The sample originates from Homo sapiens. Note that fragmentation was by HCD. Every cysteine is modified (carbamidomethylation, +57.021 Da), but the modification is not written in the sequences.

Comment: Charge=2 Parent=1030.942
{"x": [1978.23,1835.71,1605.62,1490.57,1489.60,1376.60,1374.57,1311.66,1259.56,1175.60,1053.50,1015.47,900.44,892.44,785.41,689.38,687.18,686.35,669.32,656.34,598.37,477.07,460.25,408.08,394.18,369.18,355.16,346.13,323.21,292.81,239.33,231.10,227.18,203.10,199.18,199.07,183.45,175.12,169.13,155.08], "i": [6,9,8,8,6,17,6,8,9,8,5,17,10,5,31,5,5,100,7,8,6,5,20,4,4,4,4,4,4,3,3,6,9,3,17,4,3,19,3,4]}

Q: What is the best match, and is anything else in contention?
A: ILTEDDDEDDDVPEGVER, 99%

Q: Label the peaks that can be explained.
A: {"175.12": "y1", "199.18": "a2", "203.10": "internal TE-CO", "227.18": "b2", "231.10": "internal TE", "346.13": "internal TED", "460.25": "y4", "669.32": "y6-NH3", "686.35": "y6", "785.41": "y7", "900.44": "y8", "1015.47": "y9", "1374.57": "y12", "1489.60": "y13"}

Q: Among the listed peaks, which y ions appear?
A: y1, y4, y6, y7, y8, y9, y12 and y13.

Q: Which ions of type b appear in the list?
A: b2.